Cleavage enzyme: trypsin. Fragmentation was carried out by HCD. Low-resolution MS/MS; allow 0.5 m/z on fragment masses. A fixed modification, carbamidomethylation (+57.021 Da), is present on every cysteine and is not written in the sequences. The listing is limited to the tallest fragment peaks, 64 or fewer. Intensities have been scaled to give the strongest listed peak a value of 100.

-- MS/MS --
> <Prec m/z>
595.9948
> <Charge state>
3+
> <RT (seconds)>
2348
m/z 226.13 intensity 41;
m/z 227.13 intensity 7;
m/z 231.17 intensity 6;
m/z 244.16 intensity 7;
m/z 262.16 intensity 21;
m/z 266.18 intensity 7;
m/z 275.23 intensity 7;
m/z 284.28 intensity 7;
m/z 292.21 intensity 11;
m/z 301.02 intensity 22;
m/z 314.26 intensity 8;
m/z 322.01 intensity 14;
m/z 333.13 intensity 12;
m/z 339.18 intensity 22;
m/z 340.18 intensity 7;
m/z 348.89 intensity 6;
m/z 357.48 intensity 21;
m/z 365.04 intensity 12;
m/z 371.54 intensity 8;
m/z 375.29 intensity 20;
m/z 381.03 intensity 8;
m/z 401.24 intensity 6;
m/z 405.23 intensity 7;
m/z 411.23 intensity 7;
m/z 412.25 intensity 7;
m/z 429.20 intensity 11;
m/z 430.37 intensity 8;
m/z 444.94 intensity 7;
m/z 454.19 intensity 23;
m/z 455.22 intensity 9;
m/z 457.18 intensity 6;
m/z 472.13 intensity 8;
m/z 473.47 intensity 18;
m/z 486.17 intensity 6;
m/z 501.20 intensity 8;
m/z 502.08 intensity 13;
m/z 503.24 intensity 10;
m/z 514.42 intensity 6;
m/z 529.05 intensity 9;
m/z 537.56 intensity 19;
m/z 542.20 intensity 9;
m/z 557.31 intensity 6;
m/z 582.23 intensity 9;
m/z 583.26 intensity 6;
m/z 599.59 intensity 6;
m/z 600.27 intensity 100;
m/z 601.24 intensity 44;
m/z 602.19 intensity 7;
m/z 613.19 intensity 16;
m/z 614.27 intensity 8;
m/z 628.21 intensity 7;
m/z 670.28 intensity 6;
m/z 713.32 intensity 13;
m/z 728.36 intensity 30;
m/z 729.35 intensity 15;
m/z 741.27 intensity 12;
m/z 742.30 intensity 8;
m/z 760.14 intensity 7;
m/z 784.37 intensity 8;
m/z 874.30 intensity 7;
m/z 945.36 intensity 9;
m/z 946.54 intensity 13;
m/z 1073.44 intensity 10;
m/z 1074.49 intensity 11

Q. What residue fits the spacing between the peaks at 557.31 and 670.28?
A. Gap 112.97: leucine or isoleucine (L/I), residue mass 113.08.

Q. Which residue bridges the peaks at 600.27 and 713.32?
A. Measured gap 113.05 versus residue mass 113.08: a match to leucine or isoleucine (L/I).

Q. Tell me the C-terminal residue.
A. It is lysine (K).

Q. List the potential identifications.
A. {"KHYQIAFNAIPQIDK": "99%"}

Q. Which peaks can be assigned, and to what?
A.
ion	m/z
y2	262.16
y3	375.29
y5	600.27
y6	713.32
y7	784.37
b2	266.18
b3	429.20
b4	557.31
b5	670.28
b6	741.27
b7++	444.94
b8++	502.08
b9	1073.44
b9++	537.56
y2-H2O	244.16
y4-NH3	486.17
y5-H2O	582.23
b3-H2O	411.23
b3-NH3	412.25
a3	401.24
y5 isotope	601.24